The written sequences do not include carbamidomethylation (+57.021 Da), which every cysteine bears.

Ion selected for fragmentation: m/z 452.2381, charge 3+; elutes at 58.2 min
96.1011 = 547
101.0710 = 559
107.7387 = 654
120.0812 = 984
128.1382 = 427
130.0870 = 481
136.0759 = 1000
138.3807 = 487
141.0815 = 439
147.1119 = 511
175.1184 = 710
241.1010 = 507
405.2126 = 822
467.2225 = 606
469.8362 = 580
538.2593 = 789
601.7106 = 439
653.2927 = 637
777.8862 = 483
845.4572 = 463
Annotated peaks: 175.1184 y1 +R; 467.2225 y3 +YE; 538.2593 y4 +A; 653.2927 y5 +D; 405.2126 b3 +LYQ; 101.0710 Q immonium; 136.0759 Y immonium
Ranked matches:
* LYQILADAYER (0.99)
Modifications: none
Error: -0.3 ppm
Intensity explained: 42%
Bond coverage: 5 of 10
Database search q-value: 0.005
Protein: Nephrocystin 3-like N-terminal domain-containing protein (ASPBRDRAFT_211648, A0A1L9U3L0)
Residues: 386-396
Protein's organism: Aspergillus brasiliensis
Precursor neutral mass: 1353.692 Da
Stretches of unproven order: L1-Q3, I4-A6, Y9-E10

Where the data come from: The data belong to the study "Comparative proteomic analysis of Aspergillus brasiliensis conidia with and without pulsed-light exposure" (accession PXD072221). The sample comes from Aspergillus brasiliensis CBS 101740. Sample details: strain: CBS 101740; material: conidia; treatment: pulsed light; dose: 1.24 J/cm2. Enzyme used for proteolysis: trypsin. Instrument: Q Exactive HF.